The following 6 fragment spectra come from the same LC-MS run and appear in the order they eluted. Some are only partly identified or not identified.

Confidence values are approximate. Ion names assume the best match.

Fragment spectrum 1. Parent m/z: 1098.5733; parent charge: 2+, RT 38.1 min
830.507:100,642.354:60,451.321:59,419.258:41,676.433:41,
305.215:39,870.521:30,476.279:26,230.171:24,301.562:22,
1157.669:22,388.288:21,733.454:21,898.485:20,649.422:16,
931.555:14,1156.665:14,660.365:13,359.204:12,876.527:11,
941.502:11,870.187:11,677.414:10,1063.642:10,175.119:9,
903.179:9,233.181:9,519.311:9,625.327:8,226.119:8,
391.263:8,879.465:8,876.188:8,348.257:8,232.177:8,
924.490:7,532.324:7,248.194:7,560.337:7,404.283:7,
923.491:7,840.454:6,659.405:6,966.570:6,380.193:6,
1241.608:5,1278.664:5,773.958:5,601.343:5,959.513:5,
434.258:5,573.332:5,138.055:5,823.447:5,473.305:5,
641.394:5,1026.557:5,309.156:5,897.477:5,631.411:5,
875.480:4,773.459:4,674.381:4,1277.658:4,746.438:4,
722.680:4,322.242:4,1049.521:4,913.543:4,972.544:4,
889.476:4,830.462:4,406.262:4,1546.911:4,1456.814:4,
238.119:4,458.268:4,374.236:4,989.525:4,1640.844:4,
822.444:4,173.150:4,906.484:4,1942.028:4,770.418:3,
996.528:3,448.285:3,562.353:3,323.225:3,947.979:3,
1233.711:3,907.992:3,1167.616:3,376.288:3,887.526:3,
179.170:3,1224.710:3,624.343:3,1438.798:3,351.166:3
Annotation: 226.119: internal PQ; 305.215: cleaved tag; 380.193: internal PGPQ; 391.263: a1; 419.258: b1; 448.285: a2; 451.321: y1; 458.268: b2-18; 476.279: b2; 562.353: y2-17; 573.332: b3; 642.354: b4-18; 659.405: y3-17; 660.365: b4; 676.433: y3; 733.454: y4; 830.507: y5; 840.454: b6-18; 913.543: y6-18; 931.555: y6; 941.502: b7-98; 1156.665: y8; 1157.669: y8 13C
Best hit: [TMTpro]-NGPSPTT[Phospho]PQTPGPQK[TMTpro] isolated at M+1 [low, 55%]; [TMTpro]-NGPSPT[Phospho]TPQTPGPQK[TMTpro] isolated at M+1 [very low, 35%]; [TMTpro]-NGPS[Phospho]PTTPQTPGPQK[TMTpro] isolated at M+1 [very low, 5%]
Source protein: Centrosomal protein of 170 kDa protein B (Cep170b, Q80U49) | Protein's organism: Mus musculus | Observed mass: 2195.132 Da (M+1 peak)

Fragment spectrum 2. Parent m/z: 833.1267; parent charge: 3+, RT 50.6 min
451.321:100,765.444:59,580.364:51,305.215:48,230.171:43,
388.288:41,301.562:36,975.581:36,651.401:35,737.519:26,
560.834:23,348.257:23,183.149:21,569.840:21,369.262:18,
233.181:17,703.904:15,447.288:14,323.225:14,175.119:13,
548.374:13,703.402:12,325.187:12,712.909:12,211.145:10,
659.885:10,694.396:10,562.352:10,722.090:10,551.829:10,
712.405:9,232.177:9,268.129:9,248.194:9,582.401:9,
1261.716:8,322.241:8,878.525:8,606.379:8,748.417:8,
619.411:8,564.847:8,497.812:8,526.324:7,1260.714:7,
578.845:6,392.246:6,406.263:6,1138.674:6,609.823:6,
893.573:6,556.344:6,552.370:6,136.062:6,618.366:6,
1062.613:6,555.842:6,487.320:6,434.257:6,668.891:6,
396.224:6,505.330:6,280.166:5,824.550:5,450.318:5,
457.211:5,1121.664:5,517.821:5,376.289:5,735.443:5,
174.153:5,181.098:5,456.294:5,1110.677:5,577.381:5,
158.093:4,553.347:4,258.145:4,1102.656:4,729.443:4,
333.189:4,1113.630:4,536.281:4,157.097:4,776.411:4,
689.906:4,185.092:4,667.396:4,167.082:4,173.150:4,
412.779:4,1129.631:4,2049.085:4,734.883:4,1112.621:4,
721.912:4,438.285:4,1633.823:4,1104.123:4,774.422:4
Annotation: 157.097: internal SP-28; 167.082: internal SP-18; 183.149: internal PI-28; 185.092: internal SP; 211.145: internal PI; 305.215: cleaved tag; 325.187: internal PIN; 369.262: b1(2+); 396.224: internal PINA; 412.779: b2(2+); 447.288: b3-98(2+); 451.321: y1; 497.812: b4-98(2+); 526.324: b5-98(2+); 562.352: y2-18; 569.840: b6-98(2+); 580.364: y2; 609.823: b6-18(2+); 618.366: b7-98(2+); 651.401: y3; 668.891: b8-98(2+); 712.405: b9-98(2+); 712.909: b9-98(2+) 13C; 737.519: b1; 748.417: y4-17; 765.444: y4; 824.550: b2; 878.525: y5; 893.573: b3-98; 975.581: y6; 1062.613: y7; 1138.674: b6-98; 1260.714: y9; 1261.716: y9 13C
Best hit: [TMTpro]-K[TMTpro]SS[Phospho]TGSPTSPINAEK[TMTpro] isolated at M+1 [high, 85%]; [TMTpro]-K[TMTpro]SST[Phospho]GSPTSPINAEK[TMTpro] isolated at M+1 [very low, 10%]
Modifications: a TMTpro tag on the N-terminus, a TMTpro tag on K1, phosphorylation on S3 and a TMTpro tag on K15 | Chemical formula: C86[13C]21H182N21[15N]6O37P | Theoretical neutral mass: 2495.3454 Da | Observed mass: 2496.358 Da (M+1 peak)

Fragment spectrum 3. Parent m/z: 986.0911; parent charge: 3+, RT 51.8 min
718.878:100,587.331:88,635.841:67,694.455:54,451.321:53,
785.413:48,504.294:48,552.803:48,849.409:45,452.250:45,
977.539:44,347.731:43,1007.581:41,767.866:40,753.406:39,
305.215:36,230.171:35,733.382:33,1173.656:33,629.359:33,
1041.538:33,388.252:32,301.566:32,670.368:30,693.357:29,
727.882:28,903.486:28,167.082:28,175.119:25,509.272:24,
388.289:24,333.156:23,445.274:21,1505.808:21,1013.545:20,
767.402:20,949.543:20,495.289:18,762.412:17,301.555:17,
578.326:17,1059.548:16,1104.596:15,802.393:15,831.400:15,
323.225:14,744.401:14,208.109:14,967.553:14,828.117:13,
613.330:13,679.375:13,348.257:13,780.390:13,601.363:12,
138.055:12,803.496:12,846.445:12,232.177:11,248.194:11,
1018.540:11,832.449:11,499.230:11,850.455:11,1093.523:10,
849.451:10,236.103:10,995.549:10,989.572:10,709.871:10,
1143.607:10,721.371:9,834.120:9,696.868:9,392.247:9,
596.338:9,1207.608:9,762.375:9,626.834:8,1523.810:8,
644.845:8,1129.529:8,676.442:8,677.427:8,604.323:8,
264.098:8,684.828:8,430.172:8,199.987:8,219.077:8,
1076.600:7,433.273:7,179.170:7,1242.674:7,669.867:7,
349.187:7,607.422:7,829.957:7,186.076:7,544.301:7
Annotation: 175.119: y1; 305.215: cleaved tag; 347.731: y3(2+); 445.274: b2-64; 452.250: b1; 495.289: y6-18(2+); 504.294: y6(2+); 509.272: b2; 578.326: a3; 587.331: y8-98(2+); 607.422: y2; 629.359: b4-64; 676.442: y3-18; 677.427: y3-17; 693.357: b4; 694.455: y3; 762.375: b5-18; 780.390: b5; 849.409: b6-98; 989.572: y6-18; 1007.581: y6; 1059.548: b8-98; 1076.600: y7-98; 1093.523: b8-64; 1173.656: y8-98
Best hit: [TMTpro]-M[Oxidation]GPSSS[Phospho]PIPS[Phospho]PS[Phospho]PS[Phospho]PTDSK[TMTpro]R [very high, 98%]
Modifications: a TMTpro tag on the N-terminus, oxidation on M1, phosphorylation on S6, phosphorylation on S10, phosphorylation on S12, phosphorylation on S14 and a TMTpro tag on K19 | Chemical formula: C100[13C]14H192N26[15N]4O50P4S | Theoretical neutral mass: 2955.2426 Da | Source protein: Protein kinase C gamma type (Prkcg, P63318) | Protein's organism: Mus musculus | Observed mass: 2955.251 Da

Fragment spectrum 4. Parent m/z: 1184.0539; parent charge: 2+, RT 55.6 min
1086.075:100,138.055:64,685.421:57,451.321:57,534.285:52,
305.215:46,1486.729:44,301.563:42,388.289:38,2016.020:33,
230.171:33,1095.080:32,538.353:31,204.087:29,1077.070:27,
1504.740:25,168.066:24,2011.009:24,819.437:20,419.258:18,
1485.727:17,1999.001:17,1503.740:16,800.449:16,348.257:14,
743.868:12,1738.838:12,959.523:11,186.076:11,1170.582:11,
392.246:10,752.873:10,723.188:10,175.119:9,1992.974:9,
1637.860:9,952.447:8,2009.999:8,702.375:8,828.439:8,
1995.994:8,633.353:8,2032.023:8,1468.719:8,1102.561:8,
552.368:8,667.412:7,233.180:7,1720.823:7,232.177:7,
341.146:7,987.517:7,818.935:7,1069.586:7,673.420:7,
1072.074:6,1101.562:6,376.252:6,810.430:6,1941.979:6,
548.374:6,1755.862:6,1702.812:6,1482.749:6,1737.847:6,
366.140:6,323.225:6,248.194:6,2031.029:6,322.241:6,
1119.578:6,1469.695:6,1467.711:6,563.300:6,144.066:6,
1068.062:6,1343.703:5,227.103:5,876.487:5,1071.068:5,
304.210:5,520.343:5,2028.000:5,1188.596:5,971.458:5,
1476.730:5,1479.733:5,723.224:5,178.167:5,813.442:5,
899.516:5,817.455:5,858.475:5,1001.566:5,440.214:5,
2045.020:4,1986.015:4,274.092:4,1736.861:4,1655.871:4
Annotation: 305.215: cleaved tag; 419.258: b1; 451.321: y1; 520.343: y2-18; 534.285: b2; 538.353: y2; 633.353: b3; 667.412: y3-18; 685.421: y3; 702.375: b4-18; 800.449: y4; 858.475: b5-18; 876.487: b5; 899.516: y5; 987.517: b6-18; 1101.562: b7-18; 1102.561: b7-18 13C; 1119.578: b7; 1188.596: b8-98
Best hit: [TMTpro]-NDVSRENS[Phospho]T[Phospho]VDFSK[TMTpro] isolated at M+1 [low, 50%]; [TMTpro]-NDVS[Phospho]RENST[Phospho]VDFSK[TMTpro] isolated at M+1 [low, 45%]; [TMTpro]-NDVS[Phospho]RENS[Phospho]TVDFSK[TMTpro] isolated at M+1 [very low, 5%]
Source protein: Sodium-driven chloride bicarbonate exchanger (Slc4a10, Q5DTL9) | Protein's organism: Mus musculus | Observed mass: 2366.093 Da (M+1 peak)

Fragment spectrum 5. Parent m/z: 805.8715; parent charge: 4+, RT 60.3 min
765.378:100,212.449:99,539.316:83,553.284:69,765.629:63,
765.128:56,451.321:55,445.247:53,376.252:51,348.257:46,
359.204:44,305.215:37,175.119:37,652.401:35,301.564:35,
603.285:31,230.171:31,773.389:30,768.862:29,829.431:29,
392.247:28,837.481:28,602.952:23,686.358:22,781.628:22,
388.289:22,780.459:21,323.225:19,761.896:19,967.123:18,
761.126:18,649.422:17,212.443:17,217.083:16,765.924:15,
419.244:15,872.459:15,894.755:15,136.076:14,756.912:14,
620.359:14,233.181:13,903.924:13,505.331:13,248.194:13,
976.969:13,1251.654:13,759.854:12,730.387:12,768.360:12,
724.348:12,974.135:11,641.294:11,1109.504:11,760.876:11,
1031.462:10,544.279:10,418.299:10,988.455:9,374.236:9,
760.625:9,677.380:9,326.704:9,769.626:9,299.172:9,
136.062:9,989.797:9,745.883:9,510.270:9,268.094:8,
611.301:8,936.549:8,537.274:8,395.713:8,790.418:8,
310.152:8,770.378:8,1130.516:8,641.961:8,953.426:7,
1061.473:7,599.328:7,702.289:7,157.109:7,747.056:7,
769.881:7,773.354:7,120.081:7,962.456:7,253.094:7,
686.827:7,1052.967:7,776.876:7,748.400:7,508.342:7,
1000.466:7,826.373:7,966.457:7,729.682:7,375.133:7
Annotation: 136.076: imm. Y; 157.109: y1-18; 175.119: y1; 299.172: internal LQG; 305.215: cleaved tag; 348.257: a1; 359.204: y3; 376.252: b1; 395.713: y7(2+); 445.247: y8(2+); 539.316: b2; 544.279: y10-18(2+); 553.284: y10(2+); 599.328: y5-17; 652.401: b3; 686.358: y6-17; 761.896: b11(2+); 773.389: y7-17; 780.459: b4; 790.418: y7; 837.481: b5; 872.459: y8-17; 936.549: b6; 1251.654: b9
Best hit: [TMTpro]-AYLQGVAEDRDY[Phospho]M[Oxidation]SDSEVSSTRPSR isolated at M+1 [low, 45%]; [TMTpro]-AYLQGVAEDRDYM[Oxidation]S[Phospho]DSEVSSTRPSR isolated at M+1 [low, 40%]; [TMTpro]-AYLQGVAEDRDYM[Oxidation]SDS[Phospho]EVSSTRPSR isolated at M+1 [very low, 10%]
Source protein: Protein piccolo (Pclo, Q9QYX7) | Protein's organism: Mus musculus | Observed mass: 3219.457 Da (M+1 peak)

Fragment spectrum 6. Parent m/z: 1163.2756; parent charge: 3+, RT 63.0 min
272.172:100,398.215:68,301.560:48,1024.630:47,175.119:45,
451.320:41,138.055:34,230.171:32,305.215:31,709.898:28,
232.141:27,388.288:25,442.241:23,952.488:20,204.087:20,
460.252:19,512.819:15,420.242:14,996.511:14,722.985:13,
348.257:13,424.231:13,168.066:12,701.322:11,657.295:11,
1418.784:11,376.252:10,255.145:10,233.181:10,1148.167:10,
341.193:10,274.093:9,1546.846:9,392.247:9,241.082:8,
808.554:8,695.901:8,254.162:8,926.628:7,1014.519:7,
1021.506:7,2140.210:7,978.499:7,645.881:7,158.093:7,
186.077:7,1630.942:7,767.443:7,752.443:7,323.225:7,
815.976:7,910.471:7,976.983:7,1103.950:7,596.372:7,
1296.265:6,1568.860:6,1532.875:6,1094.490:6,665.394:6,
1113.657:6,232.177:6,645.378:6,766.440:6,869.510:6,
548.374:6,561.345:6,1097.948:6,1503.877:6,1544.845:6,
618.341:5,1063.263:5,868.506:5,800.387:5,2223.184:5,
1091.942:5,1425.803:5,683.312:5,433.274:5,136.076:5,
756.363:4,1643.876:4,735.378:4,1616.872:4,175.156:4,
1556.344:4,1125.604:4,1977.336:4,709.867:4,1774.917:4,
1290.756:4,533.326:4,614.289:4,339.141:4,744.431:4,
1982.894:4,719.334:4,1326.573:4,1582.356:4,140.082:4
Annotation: 136.076: imm. Y; 158.093: y1-17; 175.119: y1; 254.162: y2-18; 255.145: y2-17; 272.172: y2; 305.215: cleaved tag; 341.193: y3-98; 348.257: a1; 376.252: b1; 442.241: y4-98; 512.819: b4(2+); 614.289: y6-98; 645.378: b7(2+); 645.881: b7(2+) 13C; 701.322: y7-98; 709.898: b8(2+); 766.440: b9(2+); 800.387: y8-98; 808.554: b2; 815.976: b10(2+); 996.511: y10-98; 1024.630: b4; 1094.490: y10; 1113.657: b12(2+); 1148.167: b13-98(2+); 1418.784: b8; 1630.942: b10
Best hit: [TMTpro]-AK[TMTpro]TDHGAEIVYK[TMTpro]S[Phospho]PVVSGDTS[Phospho]PR isolated at M+1 [high, 95%]
Modifications: a TMTpro tag on the N-terminus, a TMTpro tag on K2, a TMTpro tag on K12, phosphorylation on S13 and phosphorylation on S21 | Chemical formula: C128[13C]21H245N33[15N]6O51P2 | Theoretical neutral mass: 3485.7779 Da | Source protein: Microtubule-associated protein tau (Mapt, P10637) | Protein's organism: Mus musculus | Observed mass: 3486.805 Da (M+1 peak)

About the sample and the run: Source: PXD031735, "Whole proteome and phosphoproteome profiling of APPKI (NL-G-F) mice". Material from Mus musculus was analysed. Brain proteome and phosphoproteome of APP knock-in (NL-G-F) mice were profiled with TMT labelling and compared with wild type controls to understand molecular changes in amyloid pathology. Experimental condition: material: brain. Digestion enzyme: trypsin. Mass spectrometer Q Exactive HF, fragmentation HCD.